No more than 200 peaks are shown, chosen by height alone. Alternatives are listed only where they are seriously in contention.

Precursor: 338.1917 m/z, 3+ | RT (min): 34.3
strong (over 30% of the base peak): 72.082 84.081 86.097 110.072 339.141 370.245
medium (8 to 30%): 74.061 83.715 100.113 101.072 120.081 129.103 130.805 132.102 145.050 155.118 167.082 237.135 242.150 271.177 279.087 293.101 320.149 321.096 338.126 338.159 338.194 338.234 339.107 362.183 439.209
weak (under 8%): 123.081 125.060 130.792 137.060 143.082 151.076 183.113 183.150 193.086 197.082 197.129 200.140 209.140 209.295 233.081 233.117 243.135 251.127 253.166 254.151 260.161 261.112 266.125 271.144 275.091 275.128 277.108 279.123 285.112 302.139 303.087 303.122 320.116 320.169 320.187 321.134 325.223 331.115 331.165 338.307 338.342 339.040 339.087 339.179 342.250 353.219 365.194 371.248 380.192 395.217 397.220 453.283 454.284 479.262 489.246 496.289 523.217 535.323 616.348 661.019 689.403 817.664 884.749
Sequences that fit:
  KAAVM(ox)VHQL, 0.99
Elemental formula: C44H77N13O12S; Intensity explained: 47%; Cleavages seen: 7 of 8; Observed mass: 1011.553 Da; Order not shown by the fragments: K1-A2
Fragment ions: 72.082 immonium V, 84.081 immonium K-NH3, 86.097 immonium L/I, 101.072 immonium Q, 110.072 immonium H, 132.102 y1, 183.113 b2-NH3, 200.140 b2, 242.150 y2-H2O, 243.135 y2-NH3, 253.166 b3-H2O, 254.151 b3-NH3, 260.161 y2, 271.177 b3, 338.194 p+++, 342.250 a4, 353.219 b4-NH3, 365.194 int. VHQ, 370.245 b4, 371.248 b4 13C, 380.192 y3-NH3, 397.220 y3, 453.283 b5-CH4SO, 454.284 b5-CH4SO 13C, 479.262 y4-NH3, 496.289 y4, 616.348 b6

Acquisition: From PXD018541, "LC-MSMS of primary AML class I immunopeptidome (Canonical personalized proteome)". The sample derives from Homo sapiens. Sample conditions: material: leukemic blasts; clinical group: acute myeloid leukemia; extract: MHC class I peptides. Note that the peptides were measured with no protease digestion. MS/MS acquired on Q Exactive HF.